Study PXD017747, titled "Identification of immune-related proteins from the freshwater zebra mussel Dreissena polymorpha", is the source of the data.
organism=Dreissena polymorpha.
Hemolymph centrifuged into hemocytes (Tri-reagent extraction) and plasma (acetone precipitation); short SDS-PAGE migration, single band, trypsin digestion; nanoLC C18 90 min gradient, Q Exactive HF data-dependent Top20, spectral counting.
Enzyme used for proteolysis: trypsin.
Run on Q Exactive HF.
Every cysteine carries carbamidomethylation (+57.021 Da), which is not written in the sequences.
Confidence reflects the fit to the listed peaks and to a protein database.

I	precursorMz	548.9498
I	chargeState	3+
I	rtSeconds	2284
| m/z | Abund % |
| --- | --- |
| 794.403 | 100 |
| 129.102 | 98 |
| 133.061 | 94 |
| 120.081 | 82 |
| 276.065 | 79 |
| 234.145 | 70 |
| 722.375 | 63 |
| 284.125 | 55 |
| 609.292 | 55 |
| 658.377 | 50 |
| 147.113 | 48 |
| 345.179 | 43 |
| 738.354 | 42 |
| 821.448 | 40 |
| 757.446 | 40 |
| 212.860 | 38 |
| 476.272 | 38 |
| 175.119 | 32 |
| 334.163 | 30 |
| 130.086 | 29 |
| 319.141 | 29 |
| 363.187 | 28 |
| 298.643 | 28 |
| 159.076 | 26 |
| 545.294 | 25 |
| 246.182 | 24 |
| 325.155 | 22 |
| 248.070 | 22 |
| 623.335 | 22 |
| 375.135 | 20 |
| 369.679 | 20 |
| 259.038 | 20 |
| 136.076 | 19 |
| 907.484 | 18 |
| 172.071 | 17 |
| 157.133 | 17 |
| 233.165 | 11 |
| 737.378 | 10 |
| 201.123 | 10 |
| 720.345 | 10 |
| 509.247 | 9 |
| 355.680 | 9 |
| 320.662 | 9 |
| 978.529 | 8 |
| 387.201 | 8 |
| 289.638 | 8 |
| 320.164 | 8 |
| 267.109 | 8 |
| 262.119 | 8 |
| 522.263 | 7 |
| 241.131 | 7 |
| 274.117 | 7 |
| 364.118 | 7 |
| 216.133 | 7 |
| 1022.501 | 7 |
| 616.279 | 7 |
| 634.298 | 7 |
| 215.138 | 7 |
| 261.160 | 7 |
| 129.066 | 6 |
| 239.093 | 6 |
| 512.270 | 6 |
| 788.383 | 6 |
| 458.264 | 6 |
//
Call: NKEHSAAIGNFLESK
Match probability: 0.99
PTMs: none
Calculated mass: 1643.8267 Da
Explained intensity: 52%
Organism: Dreissena polymorpha
Measured neutral mass: 1643.828 Da
Order taken from the database: N1-H4
Interpreted peaks: 120.081 = imm. F | 129.102 = y1-H2O | 130.086 = y1-NH3 | 147.113 = y1 | 159.076 = int(SA) | 172.071 = int(GN) | 216.133 = y2-H2O | 233.165 = int(FL-CO) | 234.145 = y2 | 261.160 = int(FL) | 262.119 = int(NF) | 267.109 = int(EH) | 289.638 = b5-H2O++ | 298.643 = b5++ | 319.141 = int(GNF) | 325.155 = b6-H2O++ | 334.163 = b6++ | 345.179 = y3-H2O | 363.187 = y3 | 369.679 = b7++ | 458.264 = y4-H2O | 476.272 = y4 | 509.247 = b4 | 623.335 = y5 | 720.345 = b7-H2O | 737.378 = y6 | 738.354 = b7 | 794.403 = y7 | 907.484 = y8 | 978.529 = y9 | 1022.501 = b10